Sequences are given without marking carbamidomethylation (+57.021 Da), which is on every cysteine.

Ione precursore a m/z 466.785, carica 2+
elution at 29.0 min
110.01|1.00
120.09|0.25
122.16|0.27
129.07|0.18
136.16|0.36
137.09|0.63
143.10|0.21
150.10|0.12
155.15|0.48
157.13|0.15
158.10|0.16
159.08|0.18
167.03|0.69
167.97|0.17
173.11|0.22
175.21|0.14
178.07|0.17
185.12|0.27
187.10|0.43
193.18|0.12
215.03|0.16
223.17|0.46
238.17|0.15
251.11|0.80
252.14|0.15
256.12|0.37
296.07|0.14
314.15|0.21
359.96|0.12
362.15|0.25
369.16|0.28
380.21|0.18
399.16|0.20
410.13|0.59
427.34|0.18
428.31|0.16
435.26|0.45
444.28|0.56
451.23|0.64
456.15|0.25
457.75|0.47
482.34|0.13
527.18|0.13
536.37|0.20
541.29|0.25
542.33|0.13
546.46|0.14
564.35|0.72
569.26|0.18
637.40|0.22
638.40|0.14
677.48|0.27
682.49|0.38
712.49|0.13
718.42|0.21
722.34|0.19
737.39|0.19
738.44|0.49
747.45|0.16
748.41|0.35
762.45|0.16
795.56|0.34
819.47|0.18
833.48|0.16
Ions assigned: 155.15 = y1+ +K[Label:13C(6)15N(2)]; 256.12 = y2+ +T; 369.16 = y3+ +L; 482.34 = y4+ +I; 682.49 = y6+ +EA; 795.56 = y7+ +L; 251.11 = b2+ +HL; 380.21 = b3+ +E; 451.23 = b4+ +A; 564.35 = b5+ +I; 677.48 = b6+ +L; 137.09 = y1-H2O+; 238.17 = y2-H2O+; 362.15 = b3-H2O+; 223.17 = a2+; 536.37 = y5-NH3+ or a5+; 457.75 = precursor-H2O++
Peptide call: HLEAILTK[Label:13C(6)15N(2)]
Conf.: 0.99
Close rivals: none in contention
Theoretical neutral mass: 931.5582 Da; Share of listed intensity explained: 37%; Neutral mass: 931.555 Da; Order not shown by the fragments: none

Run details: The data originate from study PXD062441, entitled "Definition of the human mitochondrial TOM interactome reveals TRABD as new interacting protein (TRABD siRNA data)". This one is from Homo sapiens. The sample: strain: HEK293 Flp-In T-REx; material: whole cell lysate; medium: SILAC DMEM high glucose with 10% dialyzed FBS; time: 72 h after siRNA transfection; silac mix: TRABD siRNA versus non-targeting siRNA. Digested with trypsin. The instrument was Orbitrap Ascend, and the fragmentation method was HCD. Fragment masses are of low resolution, good to about 0.5 m/z.